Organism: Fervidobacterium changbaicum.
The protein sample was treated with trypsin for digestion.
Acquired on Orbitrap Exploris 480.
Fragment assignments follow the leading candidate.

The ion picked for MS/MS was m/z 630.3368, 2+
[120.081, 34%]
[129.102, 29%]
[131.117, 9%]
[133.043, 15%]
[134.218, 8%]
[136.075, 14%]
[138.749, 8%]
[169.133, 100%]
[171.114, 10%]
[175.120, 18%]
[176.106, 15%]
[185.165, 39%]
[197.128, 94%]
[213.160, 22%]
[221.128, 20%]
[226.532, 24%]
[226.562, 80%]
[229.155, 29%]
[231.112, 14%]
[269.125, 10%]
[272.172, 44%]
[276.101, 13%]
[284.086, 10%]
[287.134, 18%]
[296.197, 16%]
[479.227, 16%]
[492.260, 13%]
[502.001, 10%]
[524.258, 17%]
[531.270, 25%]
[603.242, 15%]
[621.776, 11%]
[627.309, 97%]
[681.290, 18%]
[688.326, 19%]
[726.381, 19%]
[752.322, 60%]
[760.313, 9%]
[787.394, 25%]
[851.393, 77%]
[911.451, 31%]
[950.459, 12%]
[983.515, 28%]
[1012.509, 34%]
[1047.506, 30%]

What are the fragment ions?
  129.102 y1-H2O
  185.165 a2
  213.160 b2
  296.197 PVV internal
  479.227 y4
  492.260 y10-CH4SO^2
  524.258 y10^2
  681.290 y6
  688.326 y7-CH4SO
  752.322 y7
  787.394 y8-CH4SO
  851.393 y8
  950.459 y9
  983.515 y10-CH4SO
  1047.506 y10

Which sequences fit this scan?
VIPVVASDNM[+15.9949]AK 0.99